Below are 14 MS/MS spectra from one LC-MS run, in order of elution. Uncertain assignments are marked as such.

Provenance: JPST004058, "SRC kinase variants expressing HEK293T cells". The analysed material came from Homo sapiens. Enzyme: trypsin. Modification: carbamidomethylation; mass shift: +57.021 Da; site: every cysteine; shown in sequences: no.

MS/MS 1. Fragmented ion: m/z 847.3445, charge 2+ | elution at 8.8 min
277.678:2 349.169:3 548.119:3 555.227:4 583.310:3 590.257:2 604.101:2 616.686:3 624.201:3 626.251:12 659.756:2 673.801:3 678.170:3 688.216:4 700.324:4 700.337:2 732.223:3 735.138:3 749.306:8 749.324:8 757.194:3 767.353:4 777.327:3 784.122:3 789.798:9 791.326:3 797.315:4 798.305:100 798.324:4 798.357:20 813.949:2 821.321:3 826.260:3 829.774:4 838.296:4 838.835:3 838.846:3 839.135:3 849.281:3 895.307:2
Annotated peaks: 626.251 (b6), 798.357 (p-H3PO4 2+), 838.835 (p-NH3 2+)
Putative IDs:
  SHESNAPGS(+79.97)AGGQASEK, probability 25%
  SHESNAPGSAGGQAS(+79.97)EK, probability 15%
The doubt is over which residue is modified.

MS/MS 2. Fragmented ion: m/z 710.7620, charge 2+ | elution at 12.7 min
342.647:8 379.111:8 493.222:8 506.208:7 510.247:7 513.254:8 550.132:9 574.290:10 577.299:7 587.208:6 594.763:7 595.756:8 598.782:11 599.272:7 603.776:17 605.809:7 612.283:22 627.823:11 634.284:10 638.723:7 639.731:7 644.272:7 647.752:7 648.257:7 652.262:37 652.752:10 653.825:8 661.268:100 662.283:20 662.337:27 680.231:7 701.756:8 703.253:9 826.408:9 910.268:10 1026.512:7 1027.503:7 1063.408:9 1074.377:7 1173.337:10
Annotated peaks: 510.247 (y4), 910.268 (b8), 493.222 (y4-NH3), 1074.377 (b10-H3PO4), 661.268 (p-H3PO4 2+), 701.756 (p-NH3 2+)
Putative IDs:
  KS(+79.97)STS(+79.97)GSDFDTK with an M+1 precursor, probability 5%
  KS(+79.97)S(+79.97)TSGSDFDTK with an M+1 precursor, probability 5%
  KS(+79.97)STSGS(+79.97)DFDTK with an M+1 precursor, probability 5%
  KSS(+79.97)TS(+79.97)GSDFDTK with an M+1 precursor, probability 5%
The doubt is over which residue is modified.

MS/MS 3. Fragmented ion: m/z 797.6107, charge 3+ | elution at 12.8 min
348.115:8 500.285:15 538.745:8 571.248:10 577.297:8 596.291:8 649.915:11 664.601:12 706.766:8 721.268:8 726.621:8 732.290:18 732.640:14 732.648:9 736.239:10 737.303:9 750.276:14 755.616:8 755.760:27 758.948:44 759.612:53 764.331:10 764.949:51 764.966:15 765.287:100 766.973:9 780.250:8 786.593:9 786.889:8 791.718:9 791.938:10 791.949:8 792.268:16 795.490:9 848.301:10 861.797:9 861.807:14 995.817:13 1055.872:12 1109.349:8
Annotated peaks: 500.285 (y4), 755.760 (y11 2+), 861.797 (y13 2+), 995.817 (y15 2+), 706.766 (y11-H3PO4 2+), 571.248 (b6-H3PO4), 538.745 (b10-H3PO4 2+), 764.949 (p-H3PO4 3+), 791.938 (p-NH3 3+), 765.287 (p-H3PO4 3+ M+1), 792.268 (p-NH3 3+ M+1)
Putative IDs:
  GQSQTS(+79.97)PDHRS(+79.97)DTS(+79.97)S(+79.97)PEVR, probability 35%
  GQSQTS(+79.97)PDHRSDT(+79.97)S(+79.97)S(+79.97)PEVR, probability 20%
  GQSQTS(+79.97)PDHRS(+79.97)DT(+79.97)SS(+79.97)PEVR, probability 15%
The doubt is over which residue is modified.

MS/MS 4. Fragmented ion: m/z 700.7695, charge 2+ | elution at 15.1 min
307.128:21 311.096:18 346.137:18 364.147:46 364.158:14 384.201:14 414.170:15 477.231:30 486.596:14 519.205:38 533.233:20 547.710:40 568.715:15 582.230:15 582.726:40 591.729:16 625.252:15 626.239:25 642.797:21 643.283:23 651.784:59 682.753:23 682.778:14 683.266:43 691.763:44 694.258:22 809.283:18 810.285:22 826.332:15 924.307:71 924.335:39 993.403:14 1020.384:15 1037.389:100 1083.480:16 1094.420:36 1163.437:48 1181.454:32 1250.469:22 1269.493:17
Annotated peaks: 307.128 (y3), 364.147 (y4), 477.231 (y5), 694.258 (b6), 809.283 (b7), 924.307 (b8), 1037.389 (b9), 519.205 (b9 2+), 1094.420 (b10), 547.710 (b10 2+), 1181.454 (b11), 346.137 (y4-H2O), 384.201 (b4-H3PO4), 826.332 (b8-H3PO4), 1020.384 (b9-NH3), 1083.480 (b11-H3PO4), 1163.437 (b11-H2O), 582.230 (b11-H2O 2+), 1250.469 (b12-H2O), 626.239 (b12-NH3 2+), 651.784 (p-H3PO4 2+), 691.763 (p-H2O 2+)
Putative IDs:
  RSAS(+79.97)PDDDLGSSN, probability 90%
  RS(+79.97)ASPDDDLGSSN, probability 10%
The doubt is over which residue is modified.
Matched intensity: 66%; Order not shown by the fragments: R1-D6, S12-N13

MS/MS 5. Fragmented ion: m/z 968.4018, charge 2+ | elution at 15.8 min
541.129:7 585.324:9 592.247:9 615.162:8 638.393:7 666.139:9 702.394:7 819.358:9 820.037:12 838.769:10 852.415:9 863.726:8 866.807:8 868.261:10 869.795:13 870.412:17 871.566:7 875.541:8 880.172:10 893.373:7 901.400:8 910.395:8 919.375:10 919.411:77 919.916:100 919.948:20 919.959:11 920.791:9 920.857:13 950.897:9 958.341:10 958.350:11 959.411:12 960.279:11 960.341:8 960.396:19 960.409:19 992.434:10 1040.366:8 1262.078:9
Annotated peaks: nothing assigned
Putative IDs: unassigned

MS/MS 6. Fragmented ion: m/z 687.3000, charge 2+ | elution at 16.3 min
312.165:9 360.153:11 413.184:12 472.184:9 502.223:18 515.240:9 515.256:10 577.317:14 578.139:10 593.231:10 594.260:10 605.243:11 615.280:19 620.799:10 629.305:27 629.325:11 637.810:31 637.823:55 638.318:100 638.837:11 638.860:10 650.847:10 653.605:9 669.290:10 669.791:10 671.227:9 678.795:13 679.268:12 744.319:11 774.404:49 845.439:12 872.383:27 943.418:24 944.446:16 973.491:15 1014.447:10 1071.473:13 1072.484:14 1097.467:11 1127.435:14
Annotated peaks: 577.317 (y5), 744.319 (y6), 872.383 (y8), 943.418 (y9), 1014.447 (y10), 1071.473 (y11), 615.280 (y13 2+), 360.153 (b5), 502.223 (b7), 774.404 (y8-H3PO4), 845.439 (y9-H3PO4), 973.491 (y11-H3PO4), 413.184 (b6-H2O), 638.318 (p-H3PO4 2+), 678.795 (p-NH3 2+), 1072.484 (y11 M+1)
Putative IDs:
  GSGTGAAGAS(+79.97)DTTIK, probability 85%
  GSGTGAAGASDTT(+79.97)IK, probability 5%
  GSGTGAAGASDT(+79.97)TIK, probability 5%
The doubt is over which residue is modified.
Matched intensity: 52%; Order not shown by the fragments: G1-S2, G3-T4, G8-A9, D11-K15

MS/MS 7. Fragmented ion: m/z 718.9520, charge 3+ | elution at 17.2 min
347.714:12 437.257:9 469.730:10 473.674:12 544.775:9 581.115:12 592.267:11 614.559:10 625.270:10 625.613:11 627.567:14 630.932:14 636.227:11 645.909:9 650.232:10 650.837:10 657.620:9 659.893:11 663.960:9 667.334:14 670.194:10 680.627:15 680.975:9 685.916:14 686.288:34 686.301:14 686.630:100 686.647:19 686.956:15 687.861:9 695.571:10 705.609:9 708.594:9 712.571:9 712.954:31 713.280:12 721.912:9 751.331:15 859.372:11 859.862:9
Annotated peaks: 667.334 (y11 2+), 630.932 (y16 3+), 437.257 (y8-H3PO4 2+), 686.288 (p-H3PO4 3+), 712.954 (p-H2O 3+), 713.280 (p-NH3 3+)
Putative IDs:
  S(+79.97)PSSESS(+79.97)PQHPT(+79.97)PPARPR, probability 25%
  S(+79.97)PSS(+79.97)ESSPQHPT(+79.97)PPARPR, probability 10%
  S(+79.97)PS(+79.97)SESSPQHPT(+79.97)PPARPR, probability 5%
  S(+79.97)PSSES(+79.97)SPQHPT(+79.97)PPARPR, probability 5%
The doubt is over which residue is modified.

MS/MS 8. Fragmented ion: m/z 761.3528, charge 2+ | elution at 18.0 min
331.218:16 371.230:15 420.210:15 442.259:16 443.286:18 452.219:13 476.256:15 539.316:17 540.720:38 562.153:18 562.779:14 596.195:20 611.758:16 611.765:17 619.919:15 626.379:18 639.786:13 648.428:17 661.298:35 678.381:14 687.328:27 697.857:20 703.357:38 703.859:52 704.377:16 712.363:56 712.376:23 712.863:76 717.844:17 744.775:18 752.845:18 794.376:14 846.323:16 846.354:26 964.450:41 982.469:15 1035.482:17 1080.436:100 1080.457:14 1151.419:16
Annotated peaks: 846.323 (y8), 1080.436 (y10), 540.720 (y10 2+), 611.758 (y12 2+), 661.298 (y13 2+), 717.844 (y14 2+), 371.230 (b4), 442.259 (b5), 539.316 (b6), 982.469 (y10-H3PO4), 562.779 (y12-H3PO4 2+), 712.363 (p-H3PO4 2+), 752.845 (p-NH3 2+), 712.863 (p-H3PO4 2+ M+1)
Putative IDs:
  SLVAAPHS(+79.97)SSSSPSK, probability 35%
  SLVAAPHSS(+79.97)SSSPSK, probability 15%
  SLVAAPHSSSSS(+79.97)PSK, probability 15%
  SLVAAPHSSSS(+79.97)SPSK, probability 15%
The doubt is over which residue is modified.

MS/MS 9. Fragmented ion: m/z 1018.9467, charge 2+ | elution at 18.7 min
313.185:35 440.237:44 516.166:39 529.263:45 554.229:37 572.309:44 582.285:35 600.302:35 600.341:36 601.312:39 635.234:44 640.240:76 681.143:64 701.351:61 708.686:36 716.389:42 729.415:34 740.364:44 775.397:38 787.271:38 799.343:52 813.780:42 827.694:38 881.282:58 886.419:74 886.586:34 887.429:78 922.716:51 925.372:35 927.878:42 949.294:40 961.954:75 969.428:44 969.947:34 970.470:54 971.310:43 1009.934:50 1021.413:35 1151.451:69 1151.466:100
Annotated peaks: 640.240 (y5), 925.372 (y8), 1151.466 (y10), 313.185 (b3), 529.263 (b5), 600.302 (b6), 701.351 (b7), 886.419 (b9), 582.285 (b6-H2O), 740.364 (b8-H2O), 572.309 (a6), 969.947 (p-H3PO4 2+), 1009.934 (p-H2O 2+), 887.429 (b9 M+1)
Putative IDs:
  ALQESATGQPEPTSS(+79.97)PDNK, probability 55%
  ALQESATGQPEPTS(+79.97)SPDNK, probability 10%
The doubt is over which residue is modified.

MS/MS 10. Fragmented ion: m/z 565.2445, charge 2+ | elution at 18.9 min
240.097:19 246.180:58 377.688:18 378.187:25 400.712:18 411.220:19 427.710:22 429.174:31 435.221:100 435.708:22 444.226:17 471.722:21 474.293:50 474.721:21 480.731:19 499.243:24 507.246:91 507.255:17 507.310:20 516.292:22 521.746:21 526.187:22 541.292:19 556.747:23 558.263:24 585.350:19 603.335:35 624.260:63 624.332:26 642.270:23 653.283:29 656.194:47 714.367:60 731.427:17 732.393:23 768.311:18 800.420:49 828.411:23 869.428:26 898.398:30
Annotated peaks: 246.180 (y2), 474.293 (y4), 603.335 (y5), 898.398 (y7), 656.194 (b6), 714.367 (y6-NH3), 800.420 (y7-H3PO4), 400.712 (y7-H3PO4 2+), 444.226 (y8-H3PO4 2+), 429.174 (b5-H3PO4)
Putative IDs:
  SGSS(+79.97)QELDVK, probability 99%
Matched intensity: 32%; Order not shown by the fragments: S1-S3, S4-Q5, L7-D8, V9-K10

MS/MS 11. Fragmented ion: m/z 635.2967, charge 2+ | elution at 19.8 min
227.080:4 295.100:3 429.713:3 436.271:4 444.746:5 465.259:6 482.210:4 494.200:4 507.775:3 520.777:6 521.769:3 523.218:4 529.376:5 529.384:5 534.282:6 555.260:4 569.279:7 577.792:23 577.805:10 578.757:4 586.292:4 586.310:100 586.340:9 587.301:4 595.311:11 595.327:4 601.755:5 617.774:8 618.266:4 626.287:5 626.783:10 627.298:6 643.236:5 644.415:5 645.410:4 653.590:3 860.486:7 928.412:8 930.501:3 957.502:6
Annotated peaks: 529.384 (y4), 644.415 (y5), 577.792 (y10 2+), 569.279 (y10-NH3 2+), 643.236 (b7-H3PO4), 586.310 (p-H3PO4 2+), 626.287 (p-H2O 2+), 626.783 (p-NH3 2+), 523.218 (T(+79.97)DLL internal)
Putative IDs:
  DGSNAT(+79.97)DLLRK, probability 25%
  DGS(+79.97)NATDLLRK, probability 25%
The doubt is over which residue is modified.

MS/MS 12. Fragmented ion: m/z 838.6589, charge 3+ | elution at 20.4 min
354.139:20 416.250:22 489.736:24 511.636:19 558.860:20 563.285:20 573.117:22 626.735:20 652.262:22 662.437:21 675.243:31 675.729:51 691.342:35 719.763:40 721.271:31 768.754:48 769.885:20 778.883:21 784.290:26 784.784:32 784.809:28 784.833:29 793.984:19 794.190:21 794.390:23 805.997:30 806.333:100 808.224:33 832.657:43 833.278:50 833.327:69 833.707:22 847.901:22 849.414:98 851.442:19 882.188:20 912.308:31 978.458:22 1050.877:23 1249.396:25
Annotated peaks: 416.250 (y4), 563.285 (y5), 691.342 (y6), 849.414 (y8), 978.458 (y9), 489.736 (y9 2+), 652.262 (b5), 675.729 (b11 2+), 768.754 (b13 2+), 833.278 (b14 2+), 912.308 (b16 2+), 721.271 (b6-H2O), 626.735 (b11-H3PO4 2+), 719.763 (b13-H3PO4 2+), 784.290 (b14-H3PO4 2+), 805.997 (p-H3PO4 3+), 832.657 (p-H2O 3+)
Putative IDs:
  RAS(+79.97)WASEN(+0.98)GET(+79.97)DAEGTQM(+15.99)TPAK, probability 90%
Matched intensity: 48%; Order not shown by the fragments: R1-A5, S6-T11, D12-A13, G15-T16, T19-K22

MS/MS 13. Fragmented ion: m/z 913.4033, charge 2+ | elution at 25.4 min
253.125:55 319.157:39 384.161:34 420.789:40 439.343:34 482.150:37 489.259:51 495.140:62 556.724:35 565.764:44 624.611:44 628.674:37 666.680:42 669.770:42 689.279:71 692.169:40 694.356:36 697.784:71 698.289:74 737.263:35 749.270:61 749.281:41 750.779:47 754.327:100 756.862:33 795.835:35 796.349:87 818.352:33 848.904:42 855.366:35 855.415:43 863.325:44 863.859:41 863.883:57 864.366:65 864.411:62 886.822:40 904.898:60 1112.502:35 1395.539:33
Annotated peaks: nothing assigned
Putative IDs: not identified

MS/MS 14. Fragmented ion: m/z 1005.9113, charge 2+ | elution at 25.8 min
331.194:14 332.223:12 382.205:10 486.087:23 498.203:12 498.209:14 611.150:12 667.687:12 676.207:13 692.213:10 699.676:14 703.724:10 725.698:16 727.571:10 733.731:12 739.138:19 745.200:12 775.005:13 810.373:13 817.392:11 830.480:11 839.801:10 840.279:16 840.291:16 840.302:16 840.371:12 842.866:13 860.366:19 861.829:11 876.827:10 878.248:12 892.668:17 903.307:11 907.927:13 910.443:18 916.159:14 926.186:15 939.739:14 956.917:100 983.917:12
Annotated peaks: 331.194 (y3), 498.203 (y4), 810.373 (y7), 956.917 (p-H3PO4 2+)
Putative IDs:
  IEEVLS(+79.97)PEGS(+79.97)PSKS(+79.97)PSK, probability 25%